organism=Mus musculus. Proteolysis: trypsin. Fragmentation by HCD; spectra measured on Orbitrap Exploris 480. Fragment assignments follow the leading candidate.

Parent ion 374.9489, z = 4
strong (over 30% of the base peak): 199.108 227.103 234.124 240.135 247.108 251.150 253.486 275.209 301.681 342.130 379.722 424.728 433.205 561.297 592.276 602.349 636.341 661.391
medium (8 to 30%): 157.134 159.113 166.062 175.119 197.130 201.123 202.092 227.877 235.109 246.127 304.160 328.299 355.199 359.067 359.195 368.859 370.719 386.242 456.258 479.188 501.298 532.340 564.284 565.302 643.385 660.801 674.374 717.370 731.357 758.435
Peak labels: 275.209 y2 +KK; 532.340 y4 +KE; 661.391 y5 +E; 758.435 y6 +P; 379.722 y6++; 253.486 y6+++; 251.150 b2 +LH; 592.276 b5 +PED; 386.242 y3-H2O; 643.385 y5-H2O; 370.719 y6-H2O++; 342.130 PED internal; 355.199 PEK internal; 479.188 HPED internal
Interpretation: LHPEDFPEKEKK (prob. 99%)
Modifications: none
Elemental formula: C68H105N17O21
Calculated mass: 1495.7671 Da
Precursor mass error: -0.4 ppm
Cleavages seen: 6 of 11
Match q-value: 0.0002
Source protein: NADH dehydrogenase [ubiquinone] 1 subunit C2 (Ndufc2, Q9CQ54)
Neutral mass: 1495.766 Da